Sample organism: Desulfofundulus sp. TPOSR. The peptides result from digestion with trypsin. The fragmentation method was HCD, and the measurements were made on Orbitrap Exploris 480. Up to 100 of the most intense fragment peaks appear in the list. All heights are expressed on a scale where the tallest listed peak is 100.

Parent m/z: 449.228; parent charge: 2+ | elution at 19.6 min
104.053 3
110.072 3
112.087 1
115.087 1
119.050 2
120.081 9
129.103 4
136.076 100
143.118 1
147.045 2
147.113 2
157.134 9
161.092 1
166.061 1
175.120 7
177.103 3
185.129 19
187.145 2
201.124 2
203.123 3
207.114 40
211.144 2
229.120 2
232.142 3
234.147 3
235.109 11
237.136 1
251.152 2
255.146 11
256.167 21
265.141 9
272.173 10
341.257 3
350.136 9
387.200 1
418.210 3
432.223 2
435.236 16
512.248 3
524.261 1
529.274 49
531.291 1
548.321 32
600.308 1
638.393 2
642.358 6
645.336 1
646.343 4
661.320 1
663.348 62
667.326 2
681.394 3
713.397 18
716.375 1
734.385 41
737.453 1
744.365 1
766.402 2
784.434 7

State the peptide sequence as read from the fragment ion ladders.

The precursor, m/z 449.228 with charge state 2+, has neutral mass 896.441 Da.

y ladder, starting at 19.018 for water plus a proton, read from the C-terminus:
y1 175.120: +156.102 = R
y2 272.173: +97.053 = P
y3 435.236: +163.063 = Y
y4 548.321: +113.085 = L/I
y5 663.348: +115.027 = D
y6 734.385: +71.037 = A
From the final y ion to the whole peptide (MH+): 163.06 = Y

b series (read from the N-terminus; start 1.007, a proton):
b2 235.109: +234.102 = possibly A + Y, or F + S, or H + P (order not shown)
b3 350.136: +115.027 = D

Result: YADLYPR, 896.439 Da (calculated). The mass differences alone cannot distinguish L from I.

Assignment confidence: 99%
Labelled peaks:
imm(Y)	136.076
y5	663.348
y6	734.385
a2	207.114
y4	548.321
y3	435.236
b2	235.109
y2-NH3	255.146
y2	272.173
b3	350.136
y1	175.120
y3-NH3	418.210
int(DL-CO)	201.124
int(DL)	229.120
y6-H2O	716.375
y5-H2O	645.336
y4-NH3	531.291
imm(R-NH3)	112.087